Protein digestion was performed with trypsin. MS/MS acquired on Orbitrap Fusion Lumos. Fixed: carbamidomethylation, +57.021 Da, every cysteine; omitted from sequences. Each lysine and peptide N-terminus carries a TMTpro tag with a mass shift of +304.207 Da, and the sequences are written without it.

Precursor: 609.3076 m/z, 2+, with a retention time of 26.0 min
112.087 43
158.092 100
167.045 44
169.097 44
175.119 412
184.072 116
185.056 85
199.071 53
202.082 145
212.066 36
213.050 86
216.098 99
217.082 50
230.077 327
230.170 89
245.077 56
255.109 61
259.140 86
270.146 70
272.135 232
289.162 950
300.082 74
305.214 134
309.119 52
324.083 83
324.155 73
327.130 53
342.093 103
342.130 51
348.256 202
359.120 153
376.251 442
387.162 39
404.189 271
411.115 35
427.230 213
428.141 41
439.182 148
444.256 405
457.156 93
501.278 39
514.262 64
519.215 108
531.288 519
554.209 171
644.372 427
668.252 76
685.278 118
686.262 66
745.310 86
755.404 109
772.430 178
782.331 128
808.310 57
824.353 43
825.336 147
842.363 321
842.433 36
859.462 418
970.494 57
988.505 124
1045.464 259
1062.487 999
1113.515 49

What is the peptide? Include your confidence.
APPEDDNR
Confidence in the match: 0.99

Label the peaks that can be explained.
{"y1": 175.119, "y2": 289.162, "y3": 404.189, "y4": 519.215, "y6": 745.310, "y7": 842.363, "b1": 376.251, "y1-NH3": 158.092, "y2-NH3": 272.135, "y3-NH3": 387.162, "y7-H2O": 824.353, "y7-NH3": 825.336, "a1": 348.256, "int(PPE)": 324.155, "int(PED)": 342.130, "int(PPED)": 439.182, "int(PEDD)": 457.156, "int(PPEDD)": 554.209, "int(PPEDDN)": 668.252, "R-NH3 immonium": 112.087, "cleaved tag": 305.214}

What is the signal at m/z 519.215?
At m/z 519.215 the ion is y4, which denotes the last 4 residues (DDNR), charge 1+.

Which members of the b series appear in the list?
b1.

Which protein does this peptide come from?
CCR4-NOT transcription complex subunit 1 (Cnot1, Q6ZQ08), residues 436 to 443.